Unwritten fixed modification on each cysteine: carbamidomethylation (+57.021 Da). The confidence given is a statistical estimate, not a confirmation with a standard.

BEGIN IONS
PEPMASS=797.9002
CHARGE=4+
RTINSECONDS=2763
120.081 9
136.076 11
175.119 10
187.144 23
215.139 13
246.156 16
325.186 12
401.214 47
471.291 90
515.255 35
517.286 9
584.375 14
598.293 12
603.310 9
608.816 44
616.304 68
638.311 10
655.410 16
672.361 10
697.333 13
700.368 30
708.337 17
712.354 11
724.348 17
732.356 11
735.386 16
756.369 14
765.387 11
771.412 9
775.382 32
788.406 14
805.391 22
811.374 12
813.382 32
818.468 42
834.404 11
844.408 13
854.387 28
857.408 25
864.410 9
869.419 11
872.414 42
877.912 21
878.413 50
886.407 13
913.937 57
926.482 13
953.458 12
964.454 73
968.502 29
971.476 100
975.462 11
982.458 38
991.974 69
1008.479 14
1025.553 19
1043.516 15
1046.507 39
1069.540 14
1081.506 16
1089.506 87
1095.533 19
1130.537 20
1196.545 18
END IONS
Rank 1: MKNNAIVGNIGHFDNEIDM(+15.99)AGLYAIPNIK (fairly high, 90%)
Modifications: oxidation on M19
Formula: C140H222N38O43S2
Monoisotopic mass: 3187.5794 Da
Share of listed intensity explained: 21%
Backbone bonds with an ion: 9 of 28
Protein match: Adenosylhomocysteinase (PPAR00522_LOCUS1099, A0A7S0UR49)
Position in protein: 339-367
Precursor neutral mass: 3187.572 Da
Annotated peaks:
ion	m/z
y4	471.291
y5	584.375
y6	655.410
y7	818.468
b7	771.412
b14++	756.369
b15++	813.382
b16++	877.912
b18++	991.974
int. IPN	325.186
immonium F	120.081
immonium Y	136.076

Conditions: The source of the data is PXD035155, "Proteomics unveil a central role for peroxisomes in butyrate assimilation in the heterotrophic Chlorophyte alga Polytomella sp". This sample is of Polytomella sp. SAG 198.80 origin. Sample details: strain: SAG 198.80; material: cells; medium: HBP medium with butyrate (1 gC/L); time: exponential growth phase. The proteins were cleaved with trypsin. MS/MS acquired on Q Exactive HF.